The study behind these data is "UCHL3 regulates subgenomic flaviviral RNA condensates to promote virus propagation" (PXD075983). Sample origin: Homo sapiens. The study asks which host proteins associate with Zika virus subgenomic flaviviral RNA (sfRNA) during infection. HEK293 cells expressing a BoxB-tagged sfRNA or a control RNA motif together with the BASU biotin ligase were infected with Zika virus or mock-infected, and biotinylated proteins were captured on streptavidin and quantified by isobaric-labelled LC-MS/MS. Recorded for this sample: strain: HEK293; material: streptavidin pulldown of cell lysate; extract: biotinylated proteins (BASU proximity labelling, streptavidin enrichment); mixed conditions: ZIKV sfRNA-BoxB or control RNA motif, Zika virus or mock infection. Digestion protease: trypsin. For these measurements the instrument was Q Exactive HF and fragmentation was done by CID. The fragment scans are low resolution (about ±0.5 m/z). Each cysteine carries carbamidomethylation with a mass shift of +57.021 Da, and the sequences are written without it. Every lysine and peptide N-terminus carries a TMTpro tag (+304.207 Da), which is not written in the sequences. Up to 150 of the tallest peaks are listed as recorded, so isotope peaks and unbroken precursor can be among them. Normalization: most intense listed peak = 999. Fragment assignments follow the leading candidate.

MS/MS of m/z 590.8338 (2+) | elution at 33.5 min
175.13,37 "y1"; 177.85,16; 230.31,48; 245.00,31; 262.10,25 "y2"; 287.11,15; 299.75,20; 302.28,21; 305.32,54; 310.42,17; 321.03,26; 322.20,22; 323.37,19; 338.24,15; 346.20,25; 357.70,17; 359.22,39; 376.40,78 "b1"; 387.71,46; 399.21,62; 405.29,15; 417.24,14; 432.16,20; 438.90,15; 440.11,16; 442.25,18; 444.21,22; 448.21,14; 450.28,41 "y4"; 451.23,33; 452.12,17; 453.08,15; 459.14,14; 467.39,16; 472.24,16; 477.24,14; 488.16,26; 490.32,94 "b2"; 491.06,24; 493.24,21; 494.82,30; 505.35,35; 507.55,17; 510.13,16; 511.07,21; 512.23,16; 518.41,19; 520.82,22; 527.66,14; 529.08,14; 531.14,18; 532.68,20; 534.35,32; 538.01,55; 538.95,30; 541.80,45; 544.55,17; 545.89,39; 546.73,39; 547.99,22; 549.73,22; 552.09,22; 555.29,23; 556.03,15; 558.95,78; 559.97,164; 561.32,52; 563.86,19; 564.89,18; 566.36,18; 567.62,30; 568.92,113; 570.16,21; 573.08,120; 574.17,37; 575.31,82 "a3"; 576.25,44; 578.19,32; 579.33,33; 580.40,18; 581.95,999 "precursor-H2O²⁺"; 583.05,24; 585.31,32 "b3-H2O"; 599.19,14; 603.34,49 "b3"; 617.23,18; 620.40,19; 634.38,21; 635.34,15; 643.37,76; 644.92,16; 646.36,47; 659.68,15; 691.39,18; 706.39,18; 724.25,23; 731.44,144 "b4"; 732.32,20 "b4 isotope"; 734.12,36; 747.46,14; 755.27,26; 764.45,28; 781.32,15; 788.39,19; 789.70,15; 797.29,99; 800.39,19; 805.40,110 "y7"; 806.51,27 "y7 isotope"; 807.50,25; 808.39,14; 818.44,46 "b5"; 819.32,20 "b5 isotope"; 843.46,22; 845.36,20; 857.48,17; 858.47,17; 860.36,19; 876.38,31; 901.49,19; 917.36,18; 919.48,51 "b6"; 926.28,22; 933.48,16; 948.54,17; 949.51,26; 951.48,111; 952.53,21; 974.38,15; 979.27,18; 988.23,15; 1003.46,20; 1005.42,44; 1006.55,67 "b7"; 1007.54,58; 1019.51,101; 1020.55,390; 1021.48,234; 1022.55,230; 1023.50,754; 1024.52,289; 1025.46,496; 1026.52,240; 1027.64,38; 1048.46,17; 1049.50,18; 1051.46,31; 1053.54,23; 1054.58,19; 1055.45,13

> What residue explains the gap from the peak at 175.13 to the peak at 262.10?
Observed difference: 86.97. Matching residue: serine (S). Residue mass: 87.03.

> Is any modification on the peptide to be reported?
No modifications to list.

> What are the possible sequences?
ANLQSTSR
ID confidence: 99%

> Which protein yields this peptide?
DmX-like protein 1 (DMXL1, Q9Y485), residues 935 to 942.